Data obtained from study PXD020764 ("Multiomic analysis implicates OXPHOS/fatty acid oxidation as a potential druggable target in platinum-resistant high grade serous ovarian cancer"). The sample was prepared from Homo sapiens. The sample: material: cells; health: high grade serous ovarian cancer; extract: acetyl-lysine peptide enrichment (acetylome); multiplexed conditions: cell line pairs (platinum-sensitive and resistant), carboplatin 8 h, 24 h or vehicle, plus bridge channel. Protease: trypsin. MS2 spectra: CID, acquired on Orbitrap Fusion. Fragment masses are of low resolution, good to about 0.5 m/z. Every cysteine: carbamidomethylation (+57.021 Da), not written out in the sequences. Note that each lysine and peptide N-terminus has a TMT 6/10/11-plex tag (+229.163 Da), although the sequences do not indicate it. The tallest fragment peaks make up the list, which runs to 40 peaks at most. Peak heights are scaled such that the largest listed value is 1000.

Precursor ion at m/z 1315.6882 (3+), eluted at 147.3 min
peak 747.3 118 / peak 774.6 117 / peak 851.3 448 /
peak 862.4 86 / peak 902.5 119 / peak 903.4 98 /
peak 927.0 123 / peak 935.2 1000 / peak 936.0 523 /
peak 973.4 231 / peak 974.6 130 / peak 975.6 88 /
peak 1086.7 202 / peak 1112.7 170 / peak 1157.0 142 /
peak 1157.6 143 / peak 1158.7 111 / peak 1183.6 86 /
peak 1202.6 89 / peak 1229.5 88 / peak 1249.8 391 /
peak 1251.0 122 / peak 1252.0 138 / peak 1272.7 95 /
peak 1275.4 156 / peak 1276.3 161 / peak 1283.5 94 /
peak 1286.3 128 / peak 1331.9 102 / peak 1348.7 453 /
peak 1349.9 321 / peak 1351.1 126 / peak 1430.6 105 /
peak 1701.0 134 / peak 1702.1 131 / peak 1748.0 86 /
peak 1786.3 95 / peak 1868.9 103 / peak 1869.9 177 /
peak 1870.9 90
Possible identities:
#1 GSITSVQAIYVPADDLTDPAPATTFAHLDATTVLSR selected as M+1	good
Modified residues: only the fixed ones
Chemical formula: C172[13C]4H280N43[15N]O58
Explained intensity: 49%
Protein: ATP synthase F(1) complex subunit beta, mitochondrial (ATP5F1B, P06576)
Observed mass: 3944.043 Da (M+1 peak)
Residues the ladder does not order: G1-S2, I3-V6, A8-I9, V11-D14, D15-D18, P19-A20, P21-F25, H27-L28, A30-R36
Marked peaks: 747.3 is y7, 774.6 is b6, 851.3 is y16²⁺, 862.4 is y8, 902.5 is b7, 935.2 is y18²⁺, 1086.7 is b9, 1112.7 is y10, 1157.0 is y22²⁺, 1183.6 is y11, 1249.8 is b10, 1251.0 is b10+i, 1331.9 is b11-NH3, 1701.0 is y16, 1702.1 is y16+i, 1786.3 is y34²⁺, 1868.9 is y18